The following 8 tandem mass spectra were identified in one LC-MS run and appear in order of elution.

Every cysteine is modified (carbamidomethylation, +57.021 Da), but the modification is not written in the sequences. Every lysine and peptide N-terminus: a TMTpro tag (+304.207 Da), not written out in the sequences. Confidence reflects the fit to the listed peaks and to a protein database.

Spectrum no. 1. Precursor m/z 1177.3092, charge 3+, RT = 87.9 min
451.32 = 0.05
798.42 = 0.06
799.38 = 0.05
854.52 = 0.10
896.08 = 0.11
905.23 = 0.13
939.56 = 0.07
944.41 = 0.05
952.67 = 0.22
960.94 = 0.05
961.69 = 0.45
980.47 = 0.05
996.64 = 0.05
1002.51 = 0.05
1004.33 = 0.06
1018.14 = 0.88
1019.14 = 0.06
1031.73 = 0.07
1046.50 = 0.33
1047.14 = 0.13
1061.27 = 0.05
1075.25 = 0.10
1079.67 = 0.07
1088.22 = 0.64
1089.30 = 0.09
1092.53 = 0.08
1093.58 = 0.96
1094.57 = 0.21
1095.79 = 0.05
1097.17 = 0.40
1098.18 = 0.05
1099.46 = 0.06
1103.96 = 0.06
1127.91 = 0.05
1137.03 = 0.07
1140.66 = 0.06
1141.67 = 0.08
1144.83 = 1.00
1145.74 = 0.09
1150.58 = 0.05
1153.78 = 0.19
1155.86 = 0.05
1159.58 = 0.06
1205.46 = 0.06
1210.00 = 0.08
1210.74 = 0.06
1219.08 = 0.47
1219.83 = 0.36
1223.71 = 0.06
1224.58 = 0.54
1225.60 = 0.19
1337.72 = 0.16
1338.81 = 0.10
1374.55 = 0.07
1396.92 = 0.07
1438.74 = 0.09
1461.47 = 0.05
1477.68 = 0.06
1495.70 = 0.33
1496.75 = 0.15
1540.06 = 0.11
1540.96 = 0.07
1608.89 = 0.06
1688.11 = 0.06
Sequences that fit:
* LKNDIEEQETLLGTIMPEEESAK [99%]
Neutral mass: 3528.906 Da
Order taken from the database: L1-D4, I5-E9, S21-A22
Peak assignments: 1144.83 = b15-H2O²⁺ | 1093.58 = y7 | 1018.14 = b12²⁺ | 1088.22 = b14-H2O²⁺ | 1224.58 = y8 | 1219.08 = b16²⁺ | 961.69 = b11²⁺ | 1097.17 = b14²⁺ | 1495.70 = y11 | 1046.50 = b13²⁺ | 952.67 = b11-H2O²⁺ | 1094.57 = y7 isotope | 1225.60 = y8 isotope | 1153.78 = b15²⁺ | 1337.72 = y9 | 1496.75 = y11 isotope | 905.23 = b10²⁺ | 1540.06 = b22²⁺ | 896.08 = b10-H2O²⁺ | 854.52 = b9²⁺ | 1338.81 = y9 isotope | 1438.74 = y10 | 1396.92 = b19²⁺ | 1031.73 = y16-H2O²⁺ | 1079.67 = b4 | 1608.89 = y12 | 451.32 = y1 | 1461.47 = b20²⁺ | 996.64 = y6

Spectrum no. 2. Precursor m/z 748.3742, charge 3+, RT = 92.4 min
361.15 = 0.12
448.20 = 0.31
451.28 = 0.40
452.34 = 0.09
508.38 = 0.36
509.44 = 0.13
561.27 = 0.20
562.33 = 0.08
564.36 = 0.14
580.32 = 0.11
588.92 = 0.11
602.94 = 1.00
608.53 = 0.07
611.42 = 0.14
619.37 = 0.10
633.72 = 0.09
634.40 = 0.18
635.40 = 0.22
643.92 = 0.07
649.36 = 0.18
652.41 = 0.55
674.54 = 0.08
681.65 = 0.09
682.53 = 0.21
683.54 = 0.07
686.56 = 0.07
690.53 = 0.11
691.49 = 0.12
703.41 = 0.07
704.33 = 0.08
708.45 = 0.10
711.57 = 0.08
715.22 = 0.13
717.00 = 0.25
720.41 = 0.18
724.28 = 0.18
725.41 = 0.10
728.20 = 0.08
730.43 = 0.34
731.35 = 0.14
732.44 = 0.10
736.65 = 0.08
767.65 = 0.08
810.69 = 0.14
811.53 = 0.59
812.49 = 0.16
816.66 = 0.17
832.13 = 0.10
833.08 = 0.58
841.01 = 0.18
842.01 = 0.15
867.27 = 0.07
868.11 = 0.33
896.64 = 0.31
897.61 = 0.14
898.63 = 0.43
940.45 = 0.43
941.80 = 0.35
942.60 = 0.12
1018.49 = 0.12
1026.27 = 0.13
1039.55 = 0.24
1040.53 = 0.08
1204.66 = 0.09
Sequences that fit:
* LQQDDNWVESYLSWR [99%]
Neutral mass: 2242.101 Da
Order taken from the database: L1-Q3, D5-N6, W14-R15
Peak assignments: 602.94 = b7²⁺ | 811.53 = y6 | 833.08 = b11-H2O²⁺ | 652.41 = b8²⁺ | 940.45 = y7 | 898.63 = b12²⁺ | 941.80 = b13²⁺ | 448.20 = y3 | 717.00 = b9²⁺ | 1039.55 = y8 | 561.27 = y4 | 724.28 = y5 | 812.49 = y6 isotope | 361.15 = y2 | 1018.49 = b6 | 725.41 = y5 isotope | 1204.66 = b7 | 562.33 = y4 isotope | 1040.53 = y8 isotope | 728.20 = y11²⁺ | 674.54 = b3

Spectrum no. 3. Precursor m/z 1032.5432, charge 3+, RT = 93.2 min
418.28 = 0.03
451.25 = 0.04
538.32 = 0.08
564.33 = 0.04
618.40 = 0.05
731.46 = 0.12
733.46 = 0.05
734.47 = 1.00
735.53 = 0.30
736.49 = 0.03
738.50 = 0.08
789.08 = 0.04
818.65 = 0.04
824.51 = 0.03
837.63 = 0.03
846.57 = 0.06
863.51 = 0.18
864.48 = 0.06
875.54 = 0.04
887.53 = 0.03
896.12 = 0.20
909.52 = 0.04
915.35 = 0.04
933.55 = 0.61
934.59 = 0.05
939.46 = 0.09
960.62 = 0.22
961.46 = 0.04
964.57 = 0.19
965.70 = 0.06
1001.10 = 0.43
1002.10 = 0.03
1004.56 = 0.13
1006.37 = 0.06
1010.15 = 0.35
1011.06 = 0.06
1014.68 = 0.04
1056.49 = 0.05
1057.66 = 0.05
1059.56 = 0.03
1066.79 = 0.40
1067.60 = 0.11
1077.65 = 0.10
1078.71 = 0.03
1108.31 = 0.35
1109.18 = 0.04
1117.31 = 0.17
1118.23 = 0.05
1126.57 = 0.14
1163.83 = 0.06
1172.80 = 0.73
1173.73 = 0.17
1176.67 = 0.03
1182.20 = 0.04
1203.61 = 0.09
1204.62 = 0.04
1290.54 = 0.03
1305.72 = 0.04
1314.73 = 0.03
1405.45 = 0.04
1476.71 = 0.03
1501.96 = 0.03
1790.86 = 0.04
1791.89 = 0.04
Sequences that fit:
* TTCLEFFSNATDVEVLTEPVSK [99%]
Neutral mass: 3094.608 Da
Order taken from the database: T1-E5, N9-T11, D12-V13, P19-V20
Peak assignments: 734.47 = y4 | 1172.80 = b18-H2O²⁺ | 1001.10 = b15-H2O²⁺ | 1066.79 = b16²⁺ | 1108.31 = b17-H2O²⁺ | 1010.15 = b15²⁺ | 735.53 = y4 isotope | 960.62 = b14²⁺ | 896.12 = b13²⁺ | 964.57 = y6 | 863.51 = y5 | 1117.31 = b17²⁺ | 1077.65 = y7 | 1203.61 = b7 | 538.32 = y2 | 965.70 = y6 isotope | 864.48 = y5 isotope | 1056.49 = b6 | 909.52 = b5 | 1791.89 = b13 isotope | 1204.62 = b7 isotope | 451.25 = y1 | 1790.86 = b13 | 789.08 = b11²⁺ | 1305.72 = y9 | 1290.54 = b8 | 1059.56 = y7-H2O | 1078.71 = y7 isotope | 1176.67 = y8

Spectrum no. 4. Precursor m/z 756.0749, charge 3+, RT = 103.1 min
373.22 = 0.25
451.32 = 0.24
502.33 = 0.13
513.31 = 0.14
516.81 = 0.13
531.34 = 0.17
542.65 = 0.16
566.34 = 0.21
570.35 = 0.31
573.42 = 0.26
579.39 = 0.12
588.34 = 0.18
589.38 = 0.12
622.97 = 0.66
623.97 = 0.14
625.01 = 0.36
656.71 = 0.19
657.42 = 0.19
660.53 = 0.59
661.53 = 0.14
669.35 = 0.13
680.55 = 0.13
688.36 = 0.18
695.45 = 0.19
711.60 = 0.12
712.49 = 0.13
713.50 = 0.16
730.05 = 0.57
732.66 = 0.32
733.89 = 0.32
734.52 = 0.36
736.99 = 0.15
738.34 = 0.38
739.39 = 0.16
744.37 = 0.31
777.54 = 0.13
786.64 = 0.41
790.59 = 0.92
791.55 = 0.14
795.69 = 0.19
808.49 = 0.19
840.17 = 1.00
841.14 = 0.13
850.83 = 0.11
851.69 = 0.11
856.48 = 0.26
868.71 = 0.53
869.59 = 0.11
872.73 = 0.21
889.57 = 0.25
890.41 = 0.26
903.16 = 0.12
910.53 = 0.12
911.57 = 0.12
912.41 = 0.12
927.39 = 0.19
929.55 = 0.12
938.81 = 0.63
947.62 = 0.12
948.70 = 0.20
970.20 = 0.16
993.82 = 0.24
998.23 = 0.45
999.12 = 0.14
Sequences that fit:
* LLEMEEQAAFLVGSATPR [90%]
Neutral mass: 2265.203 Da
Order taken from the database: L1-M4, E5-L11, G13-A15, P17-R18
Peak assignments: 840.17 = b12²⁺ | 790.59 = b11²⁺ | 660.53 = b9²⁺ or b3 | 868.71 = b13²⁺ or y16²⁺ | 998.23 = b16²⁺ | 738.34 = y14²⁺ | 373.22 = y3 | 588.34 = y6 | 531.34 = y5 or b2 | 513.31 = y5-H2O or b2-H2O | 669.35 = y7-H2O | 947.62 = y9 or b15²⁺

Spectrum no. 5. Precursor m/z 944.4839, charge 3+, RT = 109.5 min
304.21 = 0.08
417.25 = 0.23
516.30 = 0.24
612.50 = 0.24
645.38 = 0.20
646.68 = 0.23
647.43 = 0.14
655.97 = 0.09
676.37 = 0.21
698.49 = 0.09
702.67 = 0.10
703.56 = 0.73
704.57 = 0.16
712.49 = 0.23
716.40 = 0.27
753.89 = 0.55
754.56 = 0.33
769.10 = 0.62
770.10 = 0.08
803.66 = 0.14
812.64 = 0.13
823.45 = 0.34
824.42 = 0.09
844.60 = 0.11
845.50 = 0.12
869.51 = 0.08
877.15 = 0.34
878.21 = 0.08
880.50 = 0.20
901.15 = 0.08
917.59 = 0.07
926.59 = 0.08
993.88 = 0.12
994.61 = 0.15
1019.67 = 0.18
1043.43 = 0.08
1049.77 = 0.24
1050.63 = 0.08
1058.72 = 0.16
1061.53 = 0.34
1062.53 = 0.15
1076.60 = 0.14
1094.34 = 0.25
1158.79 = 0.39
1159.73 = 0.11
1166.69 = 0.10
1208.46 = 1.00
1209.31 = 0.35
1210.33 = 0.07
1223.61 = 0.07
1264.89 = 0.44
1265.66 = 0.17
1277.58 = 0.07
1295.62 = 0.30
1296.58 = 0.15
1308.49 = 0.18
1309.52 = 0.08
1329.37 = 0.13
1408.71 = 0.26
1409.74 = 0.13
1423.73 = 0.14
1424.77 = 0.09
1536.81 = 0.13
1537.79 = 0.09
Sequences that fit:
* EEIFGPVM[+15.9949]SILSFDTEAEVLER [99%]
Neutral mass: 2830.430 Da
Order taken from the database: E1-I3, P6-V7, D14-T15
Peak assignments: 1208.46 = y10 or b19²⁺ | 769.10 = b11²⁺ | 1264.89 = b20²⁺ | 1158.79 = b18²⁺ | 877.15 = b13-H2O²⁺ | 823.45 = b4 | 1061.53 = y9 | 1295.62 = y11 | 716.40 = y6 | 1408.71 = y12 | 1094.34 = b17²⁺ | 516.30 = y4 | 1049.77 = b16-H2O²⁺ | 612.50 = b8²⁺ | 417.25 = y3 | 712.49 = b10²⁺ | 676.37 = b3 | 645.38 = y5 | 880.50 = b5 | 1058.72 = b16²⁺ | 1062.53 = y9 isotope | 1296.58 = y11 isotope | 803.66 = b12-H2O²⁺ | 1423.73 = b10 | 1076.60 = b7 | 812.64 = b12²⁺ | 1409.74 = y12 isotope | 1536.81 = b11 | 1329.37 = b21²⁺ | 993.88 = b15²⁺ | 845.50 = y7 | 824.42 = b4 isotope | 655.97 = b9²⁺ | 698.49 = y6-H2O | 1537.79 = b11 isotope | 1424.77 = b10 isotope | 1043.43 = y9-H2O | 869.51 = y15-H2O²⁺ | 304.21 = y2 | 1223.61 = b8 | 1277.58 = y11-H2O

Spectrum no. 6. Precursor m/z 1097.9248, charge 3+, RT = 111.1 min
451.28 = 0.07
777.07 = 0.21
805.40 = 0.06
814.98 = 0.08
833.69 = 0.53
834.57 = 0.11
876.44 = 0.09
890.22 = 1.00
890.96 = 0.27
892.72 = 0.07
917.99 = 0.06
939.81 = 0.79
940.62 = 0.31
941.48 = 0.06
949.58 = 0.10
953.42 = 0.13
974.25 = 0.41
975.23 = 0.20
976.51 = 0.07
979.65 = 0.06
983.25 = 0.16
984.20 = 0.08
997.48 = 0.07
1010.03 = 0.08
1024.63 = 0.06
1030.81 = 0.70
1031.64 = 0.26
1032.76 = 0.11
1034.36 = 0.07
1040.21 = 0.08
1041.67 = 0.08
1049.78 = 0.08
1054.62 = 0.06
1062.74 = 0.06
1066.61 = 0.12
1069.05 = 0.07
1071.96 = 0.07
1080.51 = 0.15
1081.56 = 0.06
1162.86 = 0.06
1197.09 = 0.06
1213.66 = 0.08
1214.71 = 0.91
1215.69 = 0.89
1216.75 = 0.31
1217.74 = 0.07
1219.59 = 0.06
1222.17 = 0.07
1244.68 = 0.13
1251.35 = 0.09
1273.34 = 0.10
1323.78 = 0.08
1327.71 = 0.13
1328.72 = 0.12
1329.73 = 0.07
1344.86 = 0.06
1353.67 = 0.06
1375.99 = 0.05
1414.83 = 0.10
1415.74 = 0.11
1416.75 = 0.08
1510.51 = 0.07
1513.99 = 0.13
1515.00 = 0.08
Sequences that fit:
* AQNQGEGAYEAELIVSIPLQADFIGVVR [90%]
Neutral mass: 3290.753 Da
Order taken from the database: A1-E12, P18-Q20, D22-R28
Peak assignments: 890.22 = b14²⁺ | 1214.71 = y11 | 939.81 = b15²⁺ | 1030.81 = b17-H2O²⁺ | 833.69 = b13²⁺ | 974.25 = b16-H2O²⁺ | 777.07 = b12²⁺ | 983.25 = b16²⁺ | 1513.99 = y14 | 1327.71 = y12 | 1328.72 = y12 isotope | 1415.74 = y13 isotope | 1414.83 = y13 | 876.44 = y8 | 1515.00 = y14 isotope | 805.40 = y7

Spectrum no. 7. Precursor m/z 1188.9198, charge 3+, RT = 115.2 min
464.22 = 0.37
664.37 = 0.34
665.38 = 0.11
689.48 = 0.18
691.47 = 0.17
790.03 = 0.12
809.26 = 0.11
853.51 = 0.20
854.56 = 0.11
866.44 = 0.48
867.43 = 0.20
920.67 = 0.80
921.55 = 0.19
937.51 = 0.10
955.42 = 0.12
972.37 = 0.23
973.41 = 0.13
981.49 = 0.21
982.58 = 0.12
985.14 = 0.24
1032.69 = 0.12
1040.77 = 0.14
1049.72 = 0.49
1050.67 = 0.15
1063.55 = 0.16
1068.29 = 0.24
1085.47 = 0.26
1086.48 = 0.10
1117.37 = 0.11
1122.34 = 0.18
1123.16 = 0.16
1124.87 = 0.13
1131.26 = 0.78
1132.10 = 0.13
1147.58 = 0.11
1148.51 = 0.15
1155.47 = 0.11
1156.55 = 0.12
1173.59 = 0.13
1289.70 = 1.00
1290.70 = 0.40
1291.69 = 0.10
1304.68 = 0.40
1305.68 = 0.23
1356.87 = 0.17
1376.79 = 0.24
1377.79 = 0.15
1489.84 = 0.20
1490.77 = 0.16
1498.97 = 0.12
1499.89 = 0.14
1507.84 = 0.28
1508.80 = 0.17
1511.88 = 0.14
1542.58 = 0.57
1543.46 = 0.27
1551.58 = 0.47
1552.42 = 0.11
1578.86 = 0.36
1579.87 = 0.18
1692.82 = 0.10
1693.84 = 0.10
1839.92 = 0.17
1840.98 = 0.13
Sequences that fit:
* CLIDQELLSMANFEEYIPLDSDTVSTTR [90%]
Neutral mass: 3563.738 Da
Order taken from the database: C1-I3, D4-E6, I17-L19, S21-D22, T23-V24, S25-R28
Peak assignments: 1289.70 = b8 | 920.67 = b13²⁺ | 1131.26 = b16²⁺ | 1049.72 = b15²⁺ | 866.44 = y8 | 1551.58 = b24²⁺ | 1290.70 = b8 isotope | 1304.68 = y12 | 464.22 = y4 | 1578.86 = b11 | 664.37 = y6 | 1507.84 = b10 | 985.14 = b14²⁺ or y17-H2O²⁺ | 1376.79 = b9 | 1305.68 = y12 isotope | 981.49 = y9 | 1489.84 = b10-H2O | 867.43 = y8 isotope | 1579.87 = b11 isotope | 1839.92 = b13 | 691.47 = b3 | 1508.80 = b10 isotope | 1063.55 = b6 | 1377.79 = b9 isotope | 1040.77 = b15-H2O²⁺ | 1840.98 = b13 isotope | 1173.59 = y11-H2O | 790.03 = y14-H2O²⁺ or b11²⁺ | 982.58 = y9 isotope | 665.38 = y6 isotope | 1692.82 = b12 | 1693.84 = b12 isotope

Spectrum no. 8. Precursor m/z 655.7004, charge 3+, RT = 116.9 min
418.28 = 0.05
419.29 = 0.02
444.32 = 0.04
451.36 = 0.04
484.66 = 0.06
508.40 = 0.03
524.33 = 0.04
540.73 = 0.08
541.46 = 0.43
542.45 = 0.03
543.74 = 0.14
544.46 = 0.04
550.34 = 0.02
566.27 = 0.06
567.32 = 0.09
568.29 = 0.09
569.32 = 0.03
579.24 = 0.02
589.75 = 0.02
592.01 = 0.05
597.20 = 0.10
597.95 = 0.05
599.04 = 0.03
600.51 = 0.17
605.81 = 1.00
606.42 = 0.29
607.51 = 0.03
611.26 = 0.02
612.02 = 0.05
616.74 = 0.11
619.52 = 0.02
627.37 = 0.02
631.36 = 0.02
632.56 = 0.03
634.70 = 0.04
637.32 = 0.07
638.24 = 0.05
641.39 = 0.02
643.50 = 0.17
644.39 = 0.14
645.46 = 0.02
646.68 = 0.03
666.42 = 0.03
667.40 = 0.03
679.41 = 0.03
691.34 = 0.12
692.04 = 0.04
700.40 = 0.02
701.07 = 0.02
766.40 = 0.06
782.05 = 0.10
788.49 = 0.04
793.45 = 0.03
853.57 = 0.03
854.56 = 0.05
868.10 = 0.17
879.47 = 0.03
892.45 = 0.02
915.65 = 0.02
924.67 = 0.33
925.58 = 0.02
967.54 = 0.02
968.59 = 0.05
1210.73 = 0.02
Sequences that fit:
* ADPSIVQALSLYDGLV [90%]
Neutral mass: 1964.079 Da
Order taken from the database: A1-I5, V6-A8, D13-G14
Peak assignments: 924.67 = b15²⁺ | 868.10 = b14²⁺ | 600.51 = b9²⁺ | 543.74 = b8²⁺ | 691.34 = b11-H2O²⁺ | 782.05 = b12²⁺ | 566.27 = y5 | 766.40 = y7 | 788.49 = b5 | 879.47 = y8 | 679.41 = y6

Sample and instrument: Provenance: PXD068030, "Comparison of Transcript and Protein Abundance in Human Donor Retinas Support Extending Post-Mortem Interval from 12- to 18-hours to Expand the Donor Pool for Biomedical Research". Sample: Homo sapiens. Experimental condition: material: retina (macular punch inferior to fovea); mixed in multiplex: post-mortem interval 12 h and 18 h, 7 donors; fraction: high pH fraction 27% acetonitrile. The proteins were cleaved with trypsin. The instrument in this experiment was Orbitrap Eclipse; ions were fragmented by CID. Fragment tolerance: 0.5 m/z.